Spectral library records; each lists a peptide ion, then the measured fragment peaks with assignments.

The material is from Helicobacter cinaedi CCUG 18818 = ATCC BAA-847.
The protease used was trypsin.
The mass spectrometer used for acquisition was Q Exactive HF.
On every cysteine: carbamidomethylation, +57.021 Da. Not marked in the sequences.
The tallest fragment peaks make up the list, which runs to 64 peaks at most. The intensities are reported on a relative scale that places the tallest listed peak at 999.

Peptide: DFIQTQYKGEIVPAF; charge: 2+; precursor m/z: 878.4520
101.071	27	imm(Q)
110.071	30	?
120.081	129	imm(F)
129.102	67	?
136.076	46	imm(Y)
141.102	476	int. PA-CO
147.113	27	?
166.086	70	y1
169.097	903	int. PA
175.119	24	?
187.108	24	?
197.128	32	int. VP
212.103	39	int. QT-H2O
213.087	28	?
230.113	59	int. QT
235.107	152	a2
237.123	214	y2
242.150	74	int. IQ
263.103	210	b2
292.165	38	int. YK
300.155	42	int. GEI
316.167	30	y3-H2O
334.176	999	y3
340.162	35	?
341.144	33	?
358.173	55	b3-H2O
376.187	129	b3
393.168	24	?
399.224	45	int. GEIV
433.245	54	y4
499.326	25	?
503.245	85	?
504.250	108	b4
527.319	99	?
587.282	83	b5-H2O
588.271	31	b5-NH3
591.315	32	?
604.304	30	?
605.294	99	b5
662.392	27	?
690.384	126	?
707.335	40	?
715.336	52	b6-H2O
733.348	44	b6
800.433	32	?
801.424	37	?
818.450	40	?
820.421	51	?
835.386	26	?
850.413	28	?
896.415	102	b7
897.406	28	?
919.486	79	?
948.484	42	?
1029.533	25	?
1030.529	32	?
1047.545	37	?
1051.505	24	?
1081.527	44	b9
1182.578	30	a10
1210.573	256	b10
1295.659	42	a11
1323.661	98	b11
1422.717	50	b12
ID confidence: 99%